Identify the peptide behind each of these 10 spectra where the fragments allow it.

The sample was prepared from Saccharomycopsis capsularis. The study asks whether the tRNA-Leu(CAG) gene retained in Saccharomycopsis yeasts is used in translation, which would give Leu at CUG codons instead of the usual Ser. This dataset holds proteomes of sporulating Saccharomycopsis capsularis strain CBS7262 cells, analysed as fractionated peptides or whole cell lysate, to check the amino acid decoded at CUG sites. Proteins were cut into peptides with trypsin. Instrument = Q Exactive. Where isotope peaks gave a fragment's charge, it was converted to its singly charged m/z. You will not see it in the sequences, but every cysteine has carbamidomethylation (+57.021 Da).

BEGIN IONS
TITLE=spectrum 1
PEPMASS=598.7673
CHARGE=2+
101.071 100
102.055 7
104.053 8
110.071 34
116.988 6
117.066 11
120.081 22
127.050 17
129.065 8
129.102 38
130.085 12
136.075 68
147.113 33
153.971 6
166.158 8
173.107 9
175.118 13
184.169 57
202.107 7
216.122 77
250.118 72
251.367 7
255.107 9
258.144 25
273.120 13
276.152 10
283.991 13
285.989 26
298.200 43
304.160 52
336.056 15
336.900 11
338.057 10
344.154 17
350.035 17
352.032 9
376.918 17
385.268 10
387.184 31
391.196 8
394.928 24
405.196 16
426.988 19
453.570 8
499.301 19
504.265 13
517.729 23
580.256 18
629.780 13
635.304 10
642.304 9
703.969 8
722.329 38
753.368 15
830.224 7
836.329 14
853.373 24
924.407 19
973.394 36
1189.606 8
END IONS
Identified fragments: -
Top candidate: none found

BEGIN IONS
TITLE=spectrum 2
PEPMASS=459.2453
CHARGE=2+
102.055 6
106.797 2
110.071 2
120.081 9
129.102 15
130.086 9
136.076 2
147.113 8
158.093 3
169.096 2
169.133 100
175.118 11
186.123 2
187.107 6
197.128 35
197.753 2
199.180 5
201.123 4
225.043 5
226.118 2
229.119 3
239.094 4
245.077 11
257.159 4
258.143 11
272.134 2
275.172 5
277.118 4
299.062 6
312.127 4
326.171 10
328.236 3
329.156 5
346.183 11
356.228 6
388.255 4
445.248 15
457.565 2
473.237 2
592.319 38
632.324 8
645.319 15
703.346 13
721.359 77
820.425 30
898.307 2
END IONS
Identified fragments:
175.118: y1 +R
346.183: y3 +GN
445.248: y4 +V
592.319: y5 +F
721.359: y6 +E
820.425: y7 +V
197.128: b2 +PV
326.171: b3 +E
473.237: b4 +F
158.093: y1-NH3
272.134: y2-NH3
329.156: y3-NH3
703.346: y6-H2O
169.133: a2
201.123: internal-VE-CO
229.119: internal-VE
277.118: internal-EF
102.055: imm(E)
120.081: imm(F)
Top candidate: PVEFVGNR
Estimated probability: 99%
Protein match: Mannose-1-phosphate guanyltransferase (DASC09_063360, A0AAV5QVR3); Residues: 164-171

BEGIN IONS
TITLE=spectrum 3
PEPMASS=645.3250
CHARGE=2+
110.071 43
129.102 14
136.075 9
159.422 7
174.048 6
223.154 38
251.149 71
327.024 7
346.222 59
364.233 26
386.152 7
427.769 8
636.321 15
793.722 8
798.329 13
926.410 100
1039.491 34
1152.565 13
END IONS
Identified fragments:
926.410: y9
1039.491: y10 +I
1152.565: y11 +L
251.149: b2 +HL
364.233: b3 +I
129.102: y1-H2O
346.222: b3-H2O
223.154: a2
636.321: p-H2O²⁺
110.071: imm(H)
Top candidate: HLIPSAQTGESK with a sodium ion in place of a proton (+21.982 Da) (unlocalised)
Estimated probability: 40%

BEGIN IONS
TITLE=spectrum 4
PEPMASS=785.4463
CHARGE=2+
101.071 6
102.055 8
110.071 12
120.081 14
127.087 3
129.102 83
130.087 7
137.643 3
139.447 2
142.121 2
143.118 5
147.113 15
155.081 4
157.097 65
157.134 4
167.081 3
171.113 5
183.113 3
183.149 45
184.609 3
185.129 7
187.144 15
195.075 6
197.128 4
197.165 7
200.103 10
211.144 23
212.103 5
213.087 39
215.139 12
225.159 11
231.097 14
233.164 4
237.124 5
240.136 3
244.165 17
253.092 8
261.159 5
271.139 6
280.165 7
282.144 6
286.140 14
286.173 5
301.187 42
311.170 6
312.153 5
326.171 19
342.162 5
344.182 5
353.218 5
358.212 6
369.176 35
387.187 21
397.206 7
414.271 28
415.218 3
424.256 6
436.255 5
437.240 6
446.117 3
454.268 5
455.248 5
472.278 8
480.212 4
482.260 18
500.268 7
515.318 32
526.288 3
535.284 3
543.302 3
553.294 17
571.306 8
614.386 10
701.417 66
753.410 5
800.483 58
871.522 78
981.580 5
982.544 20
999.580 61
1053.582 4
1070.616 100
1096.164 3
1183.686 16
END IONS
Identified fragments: -
Top candidate: unknown

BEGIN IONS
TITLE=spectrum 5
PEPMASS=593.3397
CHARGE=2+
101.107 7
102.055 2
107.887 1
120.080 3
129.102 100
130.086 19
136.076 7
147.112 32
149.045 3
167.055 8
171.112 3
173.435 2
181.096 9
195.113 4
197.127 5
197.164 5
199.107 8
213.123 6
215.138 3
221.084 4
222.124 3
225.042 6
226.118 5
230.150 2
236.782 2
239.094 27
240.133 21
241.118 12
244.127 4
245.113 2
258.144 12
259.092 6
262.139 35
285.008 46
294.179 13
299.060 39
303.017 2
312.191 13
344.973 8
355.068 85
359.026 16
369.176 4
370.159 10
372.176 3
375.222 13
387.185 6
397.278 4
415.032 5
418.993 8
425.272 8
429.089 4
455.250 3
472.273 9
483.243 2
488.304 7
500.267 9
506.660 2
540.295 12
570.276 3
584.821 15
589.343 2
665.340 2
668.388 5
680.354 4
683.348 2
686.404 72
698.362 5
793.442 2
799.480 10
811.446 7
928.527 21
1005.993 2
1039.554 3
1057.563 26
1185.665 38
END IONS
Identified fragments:
147.112: y1 +K
686.404: y6
799.480: y7 +I
928.527: y8 +E
1057.563: y9 +E
258.144: b2 +KE
387.185: b3 +E
500.267: b4 +I
1039.554: b9
129.102: y1-H2O
130.086: y1-NH3
668.388: y6-H2O
240.133: b2-H2O
241.118: b2-NH3
369.176: b3-H2O
370.159: b3-NH3
483.243: b4-NH3
101.107: a1
230.150: a2
472.273: a4
584.821: p-NH3²⁺
1185.665: p
372.176: internal-EEI
540.295: internal-P(+15.99)ALLE
102.055: imm(E)
Top candidate: KEEIP(+15.99)ALLEK
Estimated probability: 60%

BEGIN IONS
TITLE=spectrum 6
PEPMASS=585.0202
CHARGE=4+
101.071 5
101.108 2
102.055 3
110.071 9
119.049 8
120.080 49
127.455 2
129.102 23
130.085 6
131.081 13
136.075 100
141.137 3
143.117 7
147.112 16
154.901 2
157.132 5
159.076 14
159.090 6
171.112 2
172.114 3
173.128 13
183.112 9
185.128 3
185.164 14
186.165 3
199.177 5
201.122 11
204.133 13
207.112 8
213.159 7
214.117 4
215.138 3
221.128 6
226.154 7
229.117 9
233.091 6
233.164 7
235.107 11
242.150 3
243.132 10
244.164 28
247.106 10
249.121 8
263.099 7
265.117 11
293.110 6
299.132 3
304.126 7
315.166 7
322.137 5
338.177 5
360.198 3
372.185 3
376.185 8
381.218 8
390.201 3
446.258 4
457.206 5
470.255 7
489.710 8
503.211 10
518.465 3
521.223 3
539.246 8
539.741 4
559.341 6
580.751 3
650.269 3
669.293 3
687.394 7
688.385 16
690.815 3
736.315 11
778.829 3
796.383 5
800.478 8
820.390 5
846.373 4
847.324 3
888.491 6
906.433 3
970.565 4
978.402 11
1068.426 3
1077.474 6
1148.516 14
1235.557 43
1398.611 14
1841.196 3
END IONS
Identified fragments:
147.112: y1 +K
244.164: y2 +P
381.218: y3 +H
978.402: y8
489.710: y8²⁺
1077.474: y9 +V
539.246: y9²⁺
1148.516: y10 +A
1235.557: y11 +S
1398.611: y12 +Y
778.829: y14²⁺ +SA
293.110: b2 +EY
521.223: b4 +LD
129.102: y1-H2O
130.085: y1-NH3
226.154: y2-H2O
846.373: y7-NH3
690.815: y12-H2O²⁺
503.211: b4-H2O
650.269: b5-H2O
102.055: a1
265.117: a2
580.751: p-NH3⁴⁺
131.081: internal-SA-CO
143.117: internal-AV-CO
159.076: internal-SA
171.112: internal-AV
173.128: internal-LS-CO
183.112: internal-LS-H2O
201.122: internal-LS
207.112: internal-AY-CO
229.117: internal-LD
235.107: internal-AY
263.099: internal-DF
304.126: internal-SAY-H2O
322.137: internal-SAY
376.185: internal-LDF
101.071: imm(Q)
101.108: imm(K)
110.071: imm(H)
120.080: imm(F)
136.075: imm(Y)
Top candidate: EYLDFLSAYSAVN(+0.98)QGHCHPK
Estimated probability: 45%
Could also be: EYLDFLSAYSAVNQ(+0.98)GHCHPK (prob. 20%)
The fragments leave the site open.

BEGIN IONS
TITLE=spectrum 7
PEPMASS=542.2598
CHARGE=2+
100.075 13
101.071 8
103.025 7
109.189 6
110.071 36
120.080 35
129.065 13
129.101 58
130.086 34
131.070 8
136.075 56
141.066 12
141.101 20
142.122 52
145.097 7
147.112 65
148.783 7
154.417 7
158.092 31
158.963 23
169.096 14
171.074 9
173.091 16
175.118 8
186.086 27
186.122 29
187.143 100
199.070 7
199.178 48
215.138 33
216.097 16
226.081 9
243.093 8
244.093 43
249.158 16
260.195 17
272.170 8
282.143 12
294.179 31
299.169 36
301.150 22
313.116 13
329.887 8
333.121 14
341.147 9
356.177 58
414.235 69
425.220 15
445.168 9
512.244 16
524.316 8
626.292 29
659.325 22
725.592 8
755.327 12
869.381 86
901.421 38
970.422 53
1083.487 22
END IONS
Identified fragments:
147.112: y1 +K
294.179: y2 +F
425.220: y3 +M
512.244: y4 +S
626.292: y5 +N
755.327: y6 +E
869.381: y7 +N
970.422: y8 +T
215.138: b2 +IT
129.101: y1-H2O
130.086: y1-NH3
187.143: a2
333.121: internal-NSM
445.168: internal-NENS
120.080: imm(F)
Top candidate: ITNENSMFK
Estimated probability: 99%
Protein match: Clathrin heavy chain (DASC09_028670, A0AAV5QLW8); Residues: 945-953

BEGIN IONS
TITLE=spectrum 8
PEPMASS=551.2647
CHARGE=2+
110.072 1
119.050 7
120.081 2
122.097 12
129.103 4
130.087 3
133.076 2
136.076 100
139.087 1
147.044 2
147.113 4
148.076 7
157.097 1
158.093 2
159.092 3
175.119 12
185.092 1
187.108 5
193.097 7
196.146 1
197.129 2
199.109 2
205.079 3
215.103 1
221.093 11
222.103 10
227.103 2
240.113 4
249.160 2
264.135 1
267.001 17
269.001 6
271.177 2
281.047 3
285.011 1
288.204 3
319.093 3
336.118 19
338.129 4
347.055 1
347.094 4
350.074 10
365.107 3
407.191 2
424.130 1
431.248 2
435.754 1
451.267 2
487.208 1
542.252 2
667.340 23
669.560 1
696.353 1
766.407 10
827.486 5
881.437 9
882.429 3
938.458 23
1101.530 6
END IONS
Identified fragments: -
Top candidate: unknown

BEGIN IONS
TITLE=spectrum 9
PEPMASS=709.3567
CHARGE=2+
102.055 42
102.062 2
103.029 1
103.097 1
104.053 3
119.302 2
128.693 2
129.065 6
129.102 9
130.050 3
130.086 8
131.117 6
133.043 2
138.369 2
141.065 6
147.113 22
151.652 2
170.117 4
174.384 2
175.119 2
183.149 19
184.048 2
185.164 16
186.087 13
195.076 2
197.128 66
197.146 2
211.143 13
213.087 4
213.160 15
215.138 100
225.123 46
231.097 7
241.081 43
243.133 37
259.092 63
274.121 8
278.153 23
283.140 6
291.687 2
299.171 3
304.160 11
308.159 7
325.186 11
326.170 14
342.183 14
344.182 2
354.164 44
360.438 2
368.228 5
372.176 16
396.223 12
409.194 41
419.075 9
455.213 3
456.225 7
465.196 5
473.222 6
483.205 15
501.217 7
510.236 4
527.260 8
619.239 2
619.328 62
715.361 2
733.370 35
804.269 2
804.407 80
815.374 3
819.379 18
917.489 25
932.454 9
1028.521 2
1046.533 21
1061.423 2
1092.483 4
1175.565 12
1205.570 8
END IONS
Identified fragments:
147.113: y1 +K
917.489: y8
1046.533: y9 +E
1175.565: y10 +E
243.133: b2 +EI
372.176: b3 +E
501.217: b4 +E
129.102: y1-H2O
130.086: y1-NH3
473.222: y4-NH3
1028.521: y9-H2O
225.123: b2-H2O
354.164: b3-H2O
483.205: b4-H2O
456.225: b8-NH3²⁺
102.055: a1
215.138: a2
344.182: a3
Top candidate: EIEEAKEVEE(+14.02)AK
Estimated probability: 25%
Could also be: EIEEAKEVE(+14.02)EAK (prob. 10%)
The fragments leave the site open.

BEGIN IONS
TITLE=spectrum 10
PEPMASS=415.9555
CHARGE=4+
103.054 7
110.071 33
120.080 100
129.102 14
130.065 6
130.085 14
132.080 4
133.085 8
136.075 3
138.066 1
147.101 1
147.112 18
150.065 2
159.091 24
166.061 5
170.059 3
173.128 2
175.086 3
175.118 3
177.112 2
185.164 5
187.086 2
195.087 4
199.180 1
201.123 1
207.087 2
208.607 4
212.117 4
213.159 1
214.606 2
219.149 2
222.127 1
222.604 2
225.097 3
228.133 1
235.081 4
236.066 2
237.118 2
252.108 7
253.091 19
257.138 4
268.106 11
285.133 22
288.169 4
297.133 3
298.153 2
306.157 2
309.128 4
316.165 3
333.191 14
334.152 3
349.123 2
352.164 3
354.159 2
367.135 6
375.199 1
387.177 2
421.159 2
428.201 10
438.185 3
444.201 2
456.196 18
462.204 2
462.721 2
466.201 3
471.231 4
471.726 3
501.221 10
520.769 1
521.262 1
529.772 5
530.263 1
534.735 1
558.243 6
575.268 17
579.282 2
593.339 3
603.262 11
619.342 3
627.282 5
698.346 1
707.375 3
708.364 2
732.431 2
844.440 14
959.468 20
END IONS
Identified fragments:
147.112: y1 +K
333.191: y2 +W
593.339: y4 +LF
707.375: y5 +N
844.440: y6 +H
959.468: y7 +N(+0.98)
529.772: y8²⁺ +V
285.133: b2 +FH
456.196: b5 +GGG
603.262: b6 +F
534.735: b10²⁺
129.102: y1-H2O
130.085: y1-NH3
316.165: y2-NH3
471.726: y7-NH3²⁺
521.262: y8-NH3²⁺
438.185: b5-H2O
257.138: a2
428.201: a5
575.268: a6
195.087: internal-HG
225.097: internal-N(+0.98)H-CO
228.133: internal-NL
252.108: internal-HN
253.091: internal-N(+0.98)H
306.157: internal-FW-CO
309.128: internal-HGGG
334.152: internal-FW
367.135: internal-N(+0.98)HN
375.199: internal-NLF
466.201: internal-VN(+0.98)HN
110.071: imm(H)
120.080: imm(F)
159.091: imm(W)
Top candidate: FHGGGFVN(+0.98)HNLFWK
Estimated probability: 75%
Could also be: FHGGGFVNHN(+0.98)LFWK (prob. 25%)
The fragments leave the site open.
Protein match: Superoxide dismutase (DASC09_019920, A0AAV5QJ74); Residues: 97-110